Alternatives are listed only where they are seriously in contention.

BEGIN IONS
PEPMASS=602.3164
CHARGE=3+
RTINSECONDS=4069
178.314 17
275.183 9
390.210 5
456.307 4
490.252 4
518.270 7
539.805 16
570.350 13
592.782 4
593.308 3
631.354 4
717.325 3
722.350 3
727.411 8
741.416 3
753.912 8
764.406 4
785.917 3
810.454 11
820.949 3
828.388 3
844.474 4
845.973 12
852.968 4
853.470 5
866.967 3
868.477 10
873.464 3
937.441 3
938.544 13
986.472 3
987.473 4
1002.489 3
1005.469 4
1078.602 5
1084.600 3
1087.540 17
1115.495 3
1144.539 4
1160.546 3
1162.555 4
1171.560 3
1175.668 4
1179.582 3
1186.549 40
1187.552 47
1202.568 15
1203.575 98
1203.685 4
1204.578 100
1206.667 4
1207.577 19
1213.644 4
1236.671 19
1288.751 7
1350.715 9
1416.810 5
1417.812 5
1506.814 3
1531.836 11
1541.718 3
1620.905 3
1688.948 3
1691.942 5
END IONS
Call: ALLDVPDKSQEKADLY, good, 90%
Formula: C80H129N19O28
Monoisotopic mass: 1803.9254 Da
Share of listed intensity explained: 4%
Bond coverage: 6 of 15
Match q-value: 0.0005
Protein match: Golgi-resident adenosine 3',5'-bisphosphate 3'-phosphatase (BPNT2, Q9NX62)
Peak identities:
m/z 764.406: c14(2+)
m/z 1213.644: c11
m/z 722.350: z6
m/z 1179.582: b11-NH3
m/z 1084.600: c10
m/z 820.949: c15(2+)
m/z 741.416: c7
m/z 937.441: z8
m/z 593.308: z5

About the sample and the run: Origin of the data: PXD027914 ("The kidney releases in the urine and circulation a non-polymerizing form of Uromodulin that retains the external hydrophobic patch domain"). The analysed material came from Homo sapiens. Conditions of this sample: method: Orbitrap Fusion Lumos, chymotrypsin digest, EThcD. Cleavage enzyme: chymotrypsin. The spectra were recorded with EThcD fragmentation.